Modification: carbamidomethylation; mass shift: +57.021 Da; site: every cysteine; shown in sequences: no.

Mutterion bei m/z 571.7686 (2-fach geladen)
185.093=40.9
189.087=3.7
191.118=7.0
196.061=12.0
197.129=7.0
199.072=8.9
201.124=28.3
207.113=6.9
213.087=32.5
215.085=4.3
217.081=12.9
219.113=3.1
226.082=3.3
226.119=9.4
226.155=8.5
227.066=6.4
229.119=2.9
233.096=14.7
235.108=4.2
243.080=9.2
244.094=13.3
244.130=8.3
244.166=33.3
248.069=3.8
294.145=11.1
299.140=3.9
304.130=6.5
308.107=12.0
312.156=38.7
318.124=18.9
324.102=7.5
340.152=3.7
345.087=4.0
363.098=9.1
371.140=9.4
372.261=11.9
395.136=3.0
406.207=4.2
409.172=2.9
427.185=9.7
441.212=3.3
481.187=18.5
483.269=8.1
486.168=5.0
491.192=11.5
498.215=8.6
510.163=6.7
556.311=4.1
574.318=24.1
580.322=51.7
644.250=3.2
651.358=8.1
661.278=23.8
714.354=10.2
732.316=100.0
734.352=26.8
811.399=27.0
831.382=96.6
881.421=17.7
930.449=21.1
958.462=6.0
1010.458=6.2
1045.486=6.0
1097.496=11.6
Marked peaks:
  498.215 y3 +YCR
  661.278 y4 +Y
  732.316 y5 +A
  831.382 y6 +V
  930.449 y7 +V
  213.087 b2 +DP
  312.156 b3 +V
  318.124 y2-NH3
  481.187 y3-NH3
  644.250 y4-NH3
  294.145 b3-H2O
  185.093 a2
  197.129 int(PV)
  207.113 int(AY-CO)
  235.108 int(AY)
  324.102 int(YC)
Top hit: DPVVAYYCR
Conf.: high
Lower-ranked matches: none
Modified residues: only the fixed ones
Calculated mass: 1141.5226 Da
Error: +0.0 ppm
Intensity explained: 46%
Bonds covered: 5 of 8
Protein: Vacuolar protein sorting-associated protein VTA1 homolog (VTA1, Q9NP79)
Protein positions: 31-39
Residues whose order the peaks leave open: D1-P2, Y7-R9

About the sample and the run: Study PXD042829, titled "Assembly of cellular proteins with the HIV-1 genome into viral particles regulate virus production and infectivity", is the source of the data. Origin (species): Homo sapiens. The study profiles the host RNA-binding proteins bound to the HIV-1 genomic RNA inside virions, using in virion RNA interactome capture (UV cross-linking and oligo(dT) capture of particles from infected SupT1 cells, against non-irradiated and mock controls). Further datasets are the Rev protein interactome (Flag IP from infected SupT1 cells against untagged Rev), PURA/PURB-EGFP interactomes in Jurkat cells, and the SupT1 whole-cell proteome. Recorded for this sample: strain: SupT1; material: whole-cell lysate; dataset: whole-cell proteome. Digestion of the proteins employed trypsin. The instrument used was Q Exactive. Fragment m/z values are singly charged equivalents where a charge could be assigned, and as recorded otherwise.